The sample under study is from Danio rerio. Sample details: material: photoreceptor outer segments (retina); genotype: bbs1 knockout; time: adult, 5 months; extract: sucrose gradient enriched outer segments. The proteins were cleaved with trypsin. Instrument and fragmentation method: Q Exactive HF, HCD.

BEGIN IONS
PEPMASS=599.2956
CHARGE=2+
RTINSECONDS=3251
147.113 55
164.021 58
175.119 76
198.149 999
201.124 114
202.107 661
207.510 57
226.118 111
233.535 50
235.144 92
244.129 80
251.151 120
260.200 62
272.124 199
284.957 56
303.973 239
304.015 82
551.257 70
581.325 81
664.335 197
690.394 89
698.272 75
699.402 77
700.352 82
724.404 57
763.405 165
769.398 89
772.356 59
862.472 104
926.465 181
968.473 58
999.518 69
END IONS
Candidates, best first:
1) DGVYVLDM(+15.99)AAK, probability 99%
Elemental formula: C52H84N12O18S
Matched intensity: 27%
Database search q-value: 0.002
Neutral mass: 1196.577 Da
Residues whose order the peaks leave open: D1-V3, D7-A10
Fragment annotation: 272.124 b3, 664.335 y6, 926.465 y8, 763.405 y7, 201.124 y2-NH3, 862.472 y8-CH4SO, 244.129 a3, 699.402 y7-CH4SO, 551.257 y5, 147.113 y1